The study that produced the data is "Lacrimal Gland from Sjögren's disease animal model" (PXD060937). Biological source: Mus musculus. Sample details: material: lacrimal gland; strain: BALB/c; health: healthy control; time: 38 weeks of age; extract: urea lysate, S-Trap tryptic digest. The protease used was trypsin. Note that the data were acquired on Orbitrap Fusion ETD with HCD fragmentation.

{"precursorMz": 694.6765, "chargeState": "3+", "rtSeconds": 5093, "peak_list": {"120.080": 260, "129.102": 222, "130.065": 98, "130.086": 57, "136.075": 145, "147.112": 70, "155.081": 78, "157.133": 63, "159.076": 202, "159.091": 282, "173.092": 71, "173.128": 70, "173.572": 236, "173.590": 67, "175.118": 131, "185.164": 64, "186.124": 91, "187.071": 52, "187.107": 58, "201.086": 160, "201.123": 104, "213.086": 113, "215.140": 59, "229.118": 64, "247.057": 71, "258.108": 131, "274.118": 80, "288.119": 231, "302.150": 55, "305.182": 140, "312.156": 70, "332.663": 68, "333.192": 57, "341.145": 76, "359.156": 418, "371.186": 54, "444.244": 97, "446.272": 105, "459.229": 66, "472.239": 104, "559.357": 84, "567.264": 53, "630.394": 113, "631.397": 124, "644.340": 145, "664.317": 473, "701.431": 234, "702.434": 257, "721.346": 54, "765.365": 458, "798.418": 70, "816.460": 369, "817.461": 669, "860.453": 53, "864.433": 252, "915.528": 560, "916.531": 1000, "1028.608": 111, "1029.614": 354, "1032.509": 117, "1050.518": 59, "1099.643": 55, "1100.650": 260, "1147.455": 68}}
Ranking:
1. GKFPDVPGFSWVTPC(+45.99)ISAK 99%
Modified residues: methylthio (MMTS) blocking on C15
Calculated mass: 2081.0114 Da
Mass error: -1.8 ppm
Protein: Arginase-1 (Arg1, Q61176)
Location: 154-172
Organism: Mus musculus
Neutral mass: 2081.008 Da
Explained peaks:
120.080: F immonium
129.102: y_1-18
130.086: y_1-17
147.112: y_1
159.091: W immonium
186.124: b_2
201.123: y_2-17
302.150: PGF internal
305.182: y_3
312.156: PDV internal
332.663: y_6^2+
333.192: b_3
567.264: y_5
644.340: b_6
664.317: y_6
765.365: y_7
798.418: b_8
864.433: y_8
1032.509: b_10
1050.518: y_9
Probably co-isolated: TGEAIVDAALSALR, charge 2, m/z 693.88; its peaks: b_2 159.076, y_1 175.118, b_3 288.119, b_4 359.156, y_4 446.272, b_5 472.239, y_5 559.357, y_6 630.394, y_7 701.431, y_8 816.460, y_9 915.528, y_10 1028.608, y_11 1099.643